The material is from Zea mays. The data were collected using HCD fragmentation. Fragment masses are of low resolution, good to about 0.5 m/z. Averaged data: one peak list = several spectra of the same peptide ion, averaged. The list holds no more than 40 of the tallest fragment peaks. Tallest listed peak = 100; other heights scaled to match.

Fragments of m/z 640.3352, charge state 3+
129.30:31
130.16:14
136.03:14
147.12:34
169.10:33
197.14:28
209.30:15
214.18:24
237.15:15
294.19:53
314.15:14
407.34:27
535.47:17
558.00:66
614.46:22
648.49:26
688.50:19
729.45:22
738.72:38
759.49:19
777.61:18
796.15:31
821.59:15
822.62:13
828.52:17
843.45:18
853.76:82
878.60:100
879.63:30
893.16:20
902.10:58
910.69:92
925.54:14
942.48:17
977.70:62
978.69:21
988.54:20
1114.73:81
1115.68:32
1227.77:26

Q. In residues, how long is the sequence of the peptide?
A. Number of residues: 16.

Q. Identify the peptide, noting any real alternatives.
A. VNDDTFLHVTELQLFK
Reliability: 99%

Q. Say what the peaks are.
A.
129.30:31 [?]
130.16:14 [?]
136.03:14 [?]
147.12:34 [y1]
169.10:33 [?]
197.14:28 [b2-NH3]
209.30:15 [?]
214.18:24 [b2]
237.15:15 [?]
294.19:53 [y2]
314.15:14 [?]
407.34:27 [y3]
535.47:17 [y4]
558.00:66 [y9^2]
614.46:22 [y10^2]
648.49:26 [y5]
688.50:19 [?]
729.45:22 [y12-H2O^2]
738.72:38 [y12^2]
759.49:19 [y6-H2O]
777.61:18 [y6]
796.15:31 [y13^2]
821.59:15 [?]
822.62:13 [?]
828.52:17 [?]
843.45:18 [?]
853.76:82 [y14^2]
878.60:100 [y7]
879.63:30 [y7 M+1]
893.16:20 [?]
902.10:58 [?]
910.69:92 [y15^2]
925.54:14 [?]
942.48:17 [b8]
977.70:62 [y8]
978.69:21 [y8 M+1]
988.54:20 [?]
1114.73:81 [y9]
1115.68:32 [y9 M+1]
1227.77:26 [y10]

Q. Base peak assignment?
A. The peak at m/z 878.60 is the ion y7, which here means the last 7 residues (TELQLFK), charge 1+.

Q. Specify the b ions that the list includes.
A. b2 and b8.